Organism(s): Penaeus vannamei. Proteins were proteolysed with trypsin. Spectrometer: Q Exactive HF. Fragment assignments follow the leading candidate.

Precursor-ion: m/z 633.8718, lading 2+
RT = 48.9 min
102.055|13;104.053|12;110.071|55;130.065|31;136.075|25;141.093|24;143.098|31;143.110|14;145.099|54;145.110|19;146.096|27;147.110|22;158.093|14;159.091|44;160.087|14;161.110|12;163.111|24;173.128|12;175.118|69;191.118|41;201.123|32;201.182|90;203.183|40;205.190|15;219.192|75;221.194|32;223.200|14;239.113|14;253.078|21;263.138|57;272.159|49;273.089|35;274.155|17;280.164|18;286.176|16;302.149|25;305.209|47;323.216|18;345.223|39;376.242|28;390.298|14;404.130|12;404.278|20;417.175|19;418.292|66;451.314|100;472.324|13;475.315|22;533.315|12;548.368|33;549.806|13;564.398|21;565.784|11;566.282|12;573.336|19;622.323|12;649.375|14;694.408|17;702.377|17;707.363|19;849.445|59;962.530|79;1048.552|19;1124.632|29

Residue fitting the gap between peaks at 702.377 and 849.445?
Gap 147.068: phenylalanine (F), residue mass 147.068.

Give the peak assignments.
y1 at 175.118 | y3 at 345.223 | y5 at 573.336 | y6 at 702.377 | y7 at 849.445 | b1 at 418.292 | b3 at 694.408 | y1-NH3 at 158.093 | a1 at 390.298 | immonium E at 102.055

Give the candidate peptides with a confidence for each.
[iTRAQ8plex]-IFEVEGLR, 0.98

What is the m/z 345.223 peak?
What appears at m/z 345.223 is y3, namely the last 3 residues (GLR), charge 1+.